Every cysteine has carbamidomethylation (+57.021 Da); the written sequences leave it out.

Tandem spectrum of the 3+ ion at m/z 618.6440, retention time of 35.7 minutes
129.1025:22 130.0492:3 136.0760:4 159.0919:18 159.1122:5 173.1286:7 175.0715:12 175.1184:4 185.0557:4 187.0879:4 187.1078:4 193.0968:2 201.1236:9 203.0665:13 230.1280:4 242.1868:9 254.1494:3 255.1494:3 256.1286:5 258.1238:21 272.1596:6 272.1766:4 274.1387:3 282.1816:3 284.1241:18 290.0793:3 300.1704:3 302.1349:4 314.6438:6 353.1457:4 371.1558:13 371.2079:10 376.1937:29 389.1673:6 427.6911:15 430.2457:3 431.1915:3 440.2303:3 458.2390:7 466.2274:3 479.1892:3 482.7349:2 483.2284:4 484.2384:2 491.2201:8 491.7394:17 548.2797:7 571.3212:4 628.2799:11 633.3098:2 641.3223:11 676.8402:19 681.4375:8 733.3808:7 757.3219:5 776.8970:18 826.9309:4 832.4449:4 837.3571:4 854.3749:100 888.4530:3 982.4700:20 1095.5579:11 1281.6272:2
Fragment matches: 159.0919 is imm W, 159.1122 is internal SV-CO, 173.1286 is internal SL-CO, 175.0715 is a(2), 175.1184 is y(1), 185.0557 is b(2)-H2O, 187.1078 is internal SV, 201.1236 is internal SL, 203.0665 is b(2), 230.1280 is internal AW-CO, 242.1868 is internal LK, 254.1494 is internal SLA-H2O, 258.1238 is internal AW, 272.1596 is internal SLA, 272.1766 is internal WL-CO, 274.1387 is a(3), 284.1241 is b(3)-H2O, 300.1704 is internal WL, 302.1349 is b(3), 314.6438 is y(6)^2+, 371.1558 is b(4)-H2O, 371.2079 is internal LAW, 376.1937 is y(4), 389.1673 is b(4), 427.6911 is y(8)^2+, 458.2390 is internal SLAW, 479.1892 is internal PEHD, 482.7349 is y(9)-H2O^2+, 483.2284 is y(9)-NH3^2+, 484.2384 is b(5)-H2O, 491.2201 is y(5), 491.7394 is y(9)^2+, 548.2797 is y(10)^2+, 628.2799 is y(6), 641.3223 is y(11)^2+, 676.8402 is y(12)^2+, 733.3808 is y(13)^2+, 757.3219 is y(7), 776.8970 is y(14)^2+, 854.3749 is y(8), 982.4700 is y(9), 1095.5579 is y(10), 1281.6272 is y(11)
Peptide candidates:
  DSVSLAWLKPEHDGGSR - 99%
Mass error: +1.8 ppm
Backbone bonds with an ion: 13 of 16
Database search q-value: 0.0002
Neutral mass: 1852.910 Da
Residues the ladder does not order: D1-S2, G14-S16

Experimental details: The sample was obtained from Sus scrofa domesticus. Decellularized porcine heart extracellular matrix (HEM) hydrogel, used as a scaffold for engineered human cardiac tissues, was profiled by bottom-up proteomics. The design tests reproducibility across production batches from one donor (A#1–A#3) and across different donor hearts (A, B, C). The sample: material: decellularized heart extracellular matrix hydrogel. The protease used was trypsin. Precursors were fragmented using HCD; instrument: Q Exactive HF.